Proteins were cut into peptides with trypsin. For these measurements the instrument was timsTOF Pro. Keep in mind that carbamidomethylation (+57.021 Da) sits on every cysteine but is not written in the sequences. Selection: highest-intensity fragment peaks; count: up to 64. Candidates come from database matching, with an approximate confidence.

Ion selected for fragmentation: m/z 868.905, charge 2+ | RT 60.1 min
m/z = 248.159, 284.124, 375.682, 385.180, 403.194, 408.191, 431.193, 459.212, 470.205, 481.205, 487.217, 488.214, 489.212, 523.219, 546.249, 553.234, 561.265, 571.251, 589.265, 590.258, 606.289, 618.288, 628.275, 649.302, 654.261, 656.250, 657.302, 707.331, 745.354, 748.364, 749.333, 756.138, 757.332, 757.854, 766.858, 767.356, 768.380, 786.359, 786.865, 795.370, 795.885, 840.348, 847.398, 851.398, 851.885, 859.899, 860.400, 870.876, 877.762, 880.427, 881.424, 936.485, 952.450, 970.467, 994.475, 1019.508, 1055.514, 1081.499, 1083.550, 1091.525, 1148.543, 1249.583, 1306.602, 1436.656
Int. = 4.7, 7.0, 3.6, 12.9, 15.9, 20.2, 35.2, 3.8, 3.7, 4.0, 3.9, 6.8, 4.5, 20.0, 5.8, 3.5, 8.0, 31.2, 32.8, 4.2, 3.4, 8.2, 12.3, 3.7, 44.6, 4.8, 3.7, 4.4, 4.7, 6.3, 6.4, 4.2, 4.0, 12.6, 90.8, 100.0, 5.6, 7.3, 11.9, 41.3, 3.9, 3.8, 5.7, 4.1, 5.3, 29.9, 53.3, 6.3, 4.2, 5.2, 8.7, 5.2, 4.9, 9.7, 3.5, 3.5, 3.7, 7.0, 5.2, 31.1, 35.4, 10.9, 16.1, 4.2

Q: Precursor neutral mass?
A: 1735.795 Da, where the mass equals 2 times (m/z − 1.00728).

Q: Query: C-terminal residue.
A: Lysine, i.e. K.

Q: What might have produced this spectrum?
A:
1. FGPEGTGPNLLMDCTK | 0.99

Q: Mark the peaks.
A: y2+ = 248.159, int GPE = 284.124, y3+ = 408.191, b4+ = 431.193, b5-H2O+ = 470.205, b5+ = 488.214, y4+ = 523.219, a6+ = 561.265, b6-H2O+ = 571.251, b6+ = 589.265, b7-H2O+ = 628.275, y5+ = 654.261, y6-H2O+ = 749.333, y14-H2O++ = 757.854, y14++ = 766.858, y14++ 13C = 767.356, y15-H2O++ = 786.359, y15-NH3++ = 786.865, y15++ = 795.370, b9-NH3+ = 840.348, p-H2O++ = 859.899, p-NH3++ = 860.400, y7+ = 880.427, b10-H2O+ = 952.450, b10+ = 970.467, y8+ = 994.475, b11+ = 1083.550, y9+ = 1091.525, y10+ = 1148.543, y11+ = 1249.583, y12+ = 1306.602

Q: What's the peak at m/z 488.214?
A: Peak at m/z 488.214, assigned b5+: the first 5 residues (FGPEG), charge 1+.

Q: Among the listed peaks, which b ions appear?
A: b4, b5, b6, b10 and b11.

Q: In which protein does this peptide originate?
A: Elongation factor 2 (XAT740_LOCUS59250, A0A816GID8, Adineta ricciae), residues 223 to 238 (shared; other genes: 16).